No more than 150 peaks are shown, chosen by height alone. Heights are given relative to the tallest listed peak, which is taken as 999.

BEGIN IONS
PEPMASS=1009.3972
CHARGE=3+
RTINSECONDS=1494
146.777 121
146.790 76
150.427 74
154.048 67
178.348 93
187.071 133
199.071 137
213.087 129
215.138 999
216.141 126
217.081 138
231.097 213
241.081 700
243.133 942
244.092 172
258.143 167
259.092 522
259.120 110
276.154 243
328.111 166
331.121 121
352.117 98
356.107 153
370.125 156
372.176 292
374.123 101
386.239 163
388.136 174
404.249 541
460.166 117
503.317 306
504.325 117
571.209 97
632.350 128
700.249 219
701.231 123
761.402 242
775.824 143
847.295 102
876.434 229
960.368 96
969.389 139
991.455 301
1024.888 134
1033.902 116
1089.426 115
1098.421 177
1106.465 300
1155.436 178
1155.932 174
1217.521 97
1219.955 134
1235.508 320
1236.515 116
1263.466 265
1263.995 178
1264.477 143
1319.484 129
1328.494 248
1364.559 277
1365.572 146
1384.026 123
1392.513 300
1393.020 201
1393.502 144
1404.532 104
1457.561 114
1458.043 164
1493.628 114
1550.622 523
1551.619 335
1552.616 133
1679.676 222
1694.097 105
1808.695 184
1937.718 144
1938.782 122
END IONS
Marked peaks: 276.154 y2; 404.249 y3; 503.317 y4; 632.350 y5; 761.402 y6; 876.434 y7; 991.455 y8; 1106.465 y9; 1235.508 y10; 1364.559 y11; 1493.628 y12; 1550.622 y13; 775.824 y13^2; 1679.676 y14; 1808.695 y15; 1937.718 y16; 969.389 y16^2; 1033.902 y17^2; 1098.421 y18^2; 1155.436 y19^2; 1219.955 y20^2; 1263.466 y21^2; 1392.513 y23^2; 243.133 b2; 372.176 b3; 960.368 b8; 1089.426 b9; 258.143 y2-H2O; 386.239 y3-H2O; 1217.521 y10-H2O; 1024.888 y17-H2O^2; 1319.484 y22-NH3^2; 1384.026 y23-NH3^2; 215.138 a2; 187.071 internal-EG; 199.071 internal-ES-H2O; 217.081 internal-ES; 231.097 internal-EE-CO; 241.081 internal-EE-H2O; 244.092 internal-EN; 259.092 internal-EE; 331.121 internal-SEN; 370.125 internal-EEE-H2O; 388.136 internal-EEE; 460.166 internal-ESEN; 216.141 a2+i; 504.325 y4+i; 1155.932 y19^2+i; 1236.515 y10+i; 1365.572 y11+i; 1393.020 y23^2+i; 1551.619 y13+i; 1552.616 y13+2i
Matches:
1. IEEESENEEEEEGEEEDDDEEVKEK | near certain
Modified residues: none
Precursor mass error: +0.2 ppm
Matched intensity: 81%
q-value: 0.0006
Residues the ladder does not order: I1-E2, E24-K25

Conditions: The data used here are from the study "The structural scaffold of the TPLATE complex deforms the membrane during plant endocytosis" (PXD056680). Species: Arabidopsis thaliana. The protease here was trypsin.